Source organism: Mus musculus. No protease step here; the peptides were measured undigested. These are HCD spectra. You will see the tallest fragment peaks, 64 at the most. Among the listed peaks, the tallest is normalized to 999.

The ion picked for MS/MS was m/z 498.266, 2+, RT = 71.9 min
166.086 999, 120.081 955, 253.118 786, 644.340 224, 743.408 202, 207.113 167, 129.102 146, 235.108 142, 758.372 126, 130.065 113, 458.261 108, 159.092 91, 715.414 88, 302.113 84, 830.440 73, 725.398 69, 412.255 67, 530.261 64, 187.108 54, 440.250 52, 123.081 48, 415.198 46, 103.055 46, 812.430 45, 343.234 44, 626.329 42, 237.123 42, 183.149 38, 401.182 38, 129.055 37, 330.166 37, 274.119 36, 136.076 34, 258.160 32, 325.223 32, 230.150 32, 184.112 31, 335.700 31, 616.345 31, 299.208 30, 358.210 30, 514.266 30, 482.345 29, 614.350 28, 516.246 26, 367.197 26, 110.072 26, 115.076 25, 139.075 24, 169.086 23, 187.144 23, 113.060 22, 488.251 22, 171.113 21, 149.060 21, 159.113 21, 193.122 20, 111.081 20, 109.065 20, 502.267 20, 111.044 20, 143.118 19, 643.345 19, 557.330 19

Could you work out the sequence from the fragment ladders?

Precursor neutral mass is 994.517 Da (m/z 498.266, charge state 2+).

The b series goes from the N-terminus, and its starting value is a proton (1.007):
b2 230.150: +229.143 = a gap that could be K + T
b3 343.234: +113.084 = L/I
b4 458.261: +115.027 = D
b5 644.340: +186.079 = W
b6 743.408: +99.068 = V
b7 830.440: +87.032 = S
(MH+ - H2O) less the final b ion: 147.07 = F

Result: {229.143}LDWVSF, incomplete where a mass is shown. Read L as L or I.

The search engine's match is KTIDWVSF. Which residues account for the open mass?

229.143 Da is KT, whose residues add up to 229.143.
Total: 994.512 Da calculated, 994.517 Da from the precursor.

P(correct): 0.99
Annotation: imm. F (120.081) | imm. W (159.092) | int. VS-CO (159.113) | y1 (166.086) | int. VS (187.108) | b2 (230.150) | y2-H2O (235.108) | y2 (253.118) | int. DW-CO (274.119) | int. DW (302.113) | b3-H2O (325.223) | int. TID (330.166) | b3 (343.234) | int. DWV (401.182) | int. IDW (415.198) | b4-H2O (440.250) | b4 (458.261) | int. IDWV (514.266) | int. TIDW (516.246) | a5 (616.345) | b5-H2O (626.329) | b5 (644.340) | a6 (715.414) | b6-H2O (725.398) | b6 (743.408) | b7-H2O (812.430) | b7 (830.440)